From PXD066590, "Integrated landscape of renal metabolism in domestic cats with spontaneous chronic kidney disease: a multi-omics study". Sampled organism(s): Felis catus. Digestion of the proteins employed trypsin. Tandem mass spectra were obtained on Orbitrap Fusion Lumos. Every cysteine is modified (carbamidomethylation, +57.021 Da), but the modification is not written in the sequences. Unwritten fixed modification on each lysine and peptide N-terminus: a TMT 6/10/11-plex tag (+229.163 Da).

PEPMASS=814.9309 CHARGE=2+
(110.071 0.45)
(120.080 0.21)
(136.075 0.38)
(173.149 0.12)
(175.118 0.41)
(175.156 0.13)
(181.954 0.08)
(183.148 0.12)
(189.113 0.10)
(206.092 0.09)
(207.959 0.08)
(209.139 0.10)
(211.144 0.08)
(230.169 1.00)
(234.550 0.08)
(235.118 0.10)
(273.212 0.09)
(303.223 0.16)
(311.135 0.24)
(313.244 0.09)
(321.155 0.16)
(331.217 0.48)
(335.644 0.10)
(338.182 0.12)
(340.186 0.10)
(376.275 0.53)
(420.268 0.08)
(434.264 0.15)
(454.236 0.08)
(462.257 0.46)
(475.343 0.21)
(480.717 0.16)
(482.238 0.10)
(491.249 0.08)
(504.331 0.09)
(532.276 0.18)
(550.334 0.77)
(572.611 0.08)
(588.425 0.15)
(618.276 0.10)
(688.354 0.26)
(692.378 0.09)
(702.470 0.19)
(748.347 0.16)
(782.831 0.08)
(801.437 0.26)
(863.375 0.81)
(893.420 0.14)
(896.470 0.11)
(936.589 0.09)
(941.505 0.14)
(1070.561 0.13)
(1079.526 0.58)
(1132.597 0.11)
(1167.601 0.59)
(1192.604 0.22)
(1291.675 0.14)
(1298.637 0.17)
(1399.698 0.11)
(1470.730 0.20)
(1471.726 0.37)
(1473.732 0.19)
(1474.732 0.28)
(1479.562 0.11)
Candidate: TMPELYDLVYR
ID confidence: 99%
Mods: only the fixed ones
Molecular formula: C72[13C]4H118N15[15N]O21S
Mass error: -0.6 ppm
Intensity explained: 49%
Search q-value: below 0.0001
Source protein: Alpha-L-fucosidase (FUCA1, A0ABI8ANH3)
Protein positions: 206-216
Organism: Felis catus
Neutral mass: 1627.847 Da
Order not fixed by the main ion series: P3-E4, Y6-D7
Fragment assignments: 136.075 [Y immonium], 175.118 [y1], 230.169 [whole tag], 303.223 [a1], 321.155 [y2-NH3], 331.217 [b1], 338.182 [y2], 340.186 [int PEL], 434.264 [a2], 462.257 [b2], 491.249 [int YDLV], 550.334 [y4], 618.276 [int PELYD], 688.354 [b4], 801.437 [b5], 941.505 [y7], 1079.526 [b7], 1167.601 [y9], 1192.604 [b8], 1291.675 [b9], 1298.637 [y10]